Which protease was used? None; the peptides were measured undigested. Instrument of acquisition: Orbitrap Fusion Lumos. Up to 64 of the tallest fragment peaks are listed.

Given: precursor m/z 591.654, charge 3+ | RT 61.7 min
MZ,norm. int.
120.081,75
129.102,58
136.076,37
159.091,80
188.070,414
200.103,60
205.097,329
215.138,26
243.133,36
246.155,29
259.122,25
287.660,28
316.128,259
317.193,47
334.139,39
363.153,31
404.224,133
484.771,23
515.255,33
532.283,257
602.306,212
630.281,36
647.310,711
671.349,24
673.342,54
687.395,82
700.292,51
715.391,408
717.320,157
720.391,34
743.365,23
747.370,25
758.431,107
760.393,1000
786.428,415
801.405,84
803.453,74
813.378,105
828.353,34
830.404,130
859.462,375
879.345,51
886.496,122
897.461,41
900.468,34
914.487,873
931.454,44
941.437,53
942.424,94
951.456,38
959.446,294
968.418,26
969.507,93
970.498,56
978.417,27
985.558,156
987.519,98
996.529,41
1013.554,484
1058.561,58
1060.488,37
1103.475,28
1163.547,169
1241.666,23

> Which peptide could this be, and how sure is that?
MRNSILAQVLDQSARA
Assignment confidence: 0.99

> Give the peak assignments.
ion	m/z
y2	246.155
y3	317.193
y4	404.224
y5	532.283
y6	647.310
y7	760.393
y8	859.462
y9	987.519
y10	1058.561
b5	602.306
b6	715.391
b7	786.428
b8	914.487
b9	1013.554
b11	1241.666
y5-NH3	515.255
y6-NH3	630.281
y7-NH3	743.365
y9-H2O	969.507
y9-NH3	970.498
b8-NH3	897.461
b9-NH3	996.529
a6	687.395
a7	758.431
a8	886.496
a9	985.558
internal AQ	200.103

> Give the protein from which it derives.
Programmed cell death protein 5 (PDCD5, O14737), residues 39 to 54.

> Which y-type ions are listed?
y2, y3, y4, y5, y6, y7, y8, y9 and y10.